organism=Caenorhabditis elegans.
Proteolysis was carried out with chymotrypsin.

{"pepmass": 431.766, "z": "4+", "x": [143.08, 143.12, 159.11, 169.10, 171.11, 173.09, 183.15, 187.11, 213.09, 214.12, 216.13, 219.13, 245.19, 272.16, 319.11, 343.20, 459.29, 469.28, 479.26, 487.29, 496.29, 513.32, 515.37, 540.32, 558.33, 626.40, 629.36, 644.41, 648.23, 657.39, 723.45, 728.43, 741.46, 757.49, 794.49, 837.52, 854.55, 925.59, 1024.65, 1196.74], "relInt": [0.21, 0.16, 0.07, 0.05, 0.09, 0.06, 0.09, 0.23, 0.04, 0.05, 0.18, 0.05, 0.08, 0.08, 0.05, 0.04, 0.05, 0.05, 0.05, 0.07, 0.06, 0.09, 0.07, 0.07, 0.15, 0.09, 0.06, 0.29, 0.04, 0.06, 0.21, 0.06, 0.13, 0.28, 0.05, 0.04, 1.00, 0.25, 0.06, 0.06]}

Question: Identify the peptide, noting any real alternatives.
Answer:
1) AAAVSKTAVAPIERVKL | 0.99

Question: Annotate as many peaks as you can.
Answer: 515.37 = y4; 644.41 = y5; 757.49 = y6; 854.55 = y7; 925.59 = y8; 1024.65 = y9; 1196.74 = y11; 143.08 = b2; 214.12 = b3; 629.36 = b7; 626.40 = y5-H2O; 837.52 = y7-NH3; 143.12 = internal-AV-CO; 159.11 = internal-VS-CO; 169.10 = internal-AP; 171.11 = internal-AV; 173.09 = internal-TA; 187.11 = internal-VS; 216.13 = internal-SK; 272.16 = internal-TAV; 343.20 = internal-TAVA; 496.29 = internal-PIER; 513.32 = internal-ERVK; 723.45 = internal-PIERVK